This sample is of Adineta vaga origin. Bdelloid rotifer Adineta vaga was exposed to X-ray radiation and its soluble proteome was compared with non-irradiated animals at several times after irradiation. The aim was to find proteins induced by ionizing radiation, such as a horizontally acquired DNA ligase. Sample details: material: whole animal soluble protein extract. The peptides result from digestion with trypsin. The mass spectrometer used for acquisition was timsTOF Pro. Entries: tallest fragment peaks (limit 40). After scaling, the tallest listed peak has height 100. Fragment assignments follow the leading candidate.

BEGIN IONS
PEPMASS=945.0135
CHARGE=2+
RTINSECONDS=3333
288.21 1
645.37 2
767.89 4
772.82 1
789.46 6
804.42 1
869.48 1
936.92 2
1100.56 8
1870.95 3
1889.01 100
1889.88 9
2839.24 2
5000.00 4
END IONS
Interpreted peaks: 288.21 = y(2)+ | 645.37 = y(5)+ | 767.89 = y(13)++ | 789.46 = b(8)+ | 1100.56 = y(9)+ | 1889.01 = p+
What it could be:
- IGIAPSHIPTQEEIDIR (prob. 0.90)
Modifications: none
Formula: C83H137N23O27
Monoisotopic mass: 1888.0054 Da
Bond coverage: 4 of 16
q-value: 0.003
Precursor neutral mass: 1888.012 Da